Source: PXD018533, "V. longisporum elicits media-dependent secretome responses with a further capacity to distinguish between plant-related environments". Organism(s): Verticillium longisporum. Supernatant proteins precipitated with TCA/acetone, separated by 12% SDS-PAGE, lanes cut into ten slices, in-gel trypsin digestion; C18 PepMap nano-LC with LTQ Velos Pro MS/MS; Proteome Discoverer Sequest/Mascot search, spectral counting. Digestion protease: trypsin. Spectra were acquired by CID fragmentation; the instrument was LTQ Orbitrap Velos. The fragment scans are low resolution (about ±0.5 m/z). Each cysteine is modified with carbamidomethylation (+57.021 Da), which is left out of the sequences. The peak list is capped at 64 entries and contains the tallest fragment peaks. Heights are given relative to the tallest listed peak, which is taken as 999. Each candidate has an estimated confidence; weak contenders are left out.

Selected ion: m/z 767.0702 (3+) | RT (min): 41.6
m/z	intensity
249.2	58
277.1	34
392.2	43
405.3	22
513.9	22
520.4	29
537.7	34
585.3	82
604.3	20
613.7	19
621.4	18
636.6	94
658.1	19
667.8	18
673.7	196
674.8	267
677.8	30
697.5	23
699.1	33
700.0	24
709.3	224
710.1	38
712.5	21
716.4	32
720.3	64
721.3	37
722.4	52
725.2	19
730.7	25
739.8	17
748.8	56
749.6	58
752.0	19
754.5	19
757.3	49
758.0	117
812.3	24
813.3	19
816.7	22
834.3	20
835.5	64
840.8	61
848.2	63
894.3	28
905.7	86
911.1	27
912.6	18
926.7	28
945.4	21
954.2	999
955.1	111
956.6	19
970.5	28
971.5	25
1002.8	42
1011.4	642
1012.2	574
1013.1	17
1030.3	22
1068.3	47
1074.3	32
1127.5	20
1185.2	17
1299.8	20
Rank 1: QFDEVVRHLTPTHQGFFIK, 45%
Observed mass: 2298.189 Da
Fragment matches:
b4	520.4
b8	1011.4
y6-NH3	722.4
b17-H2O+++	674.8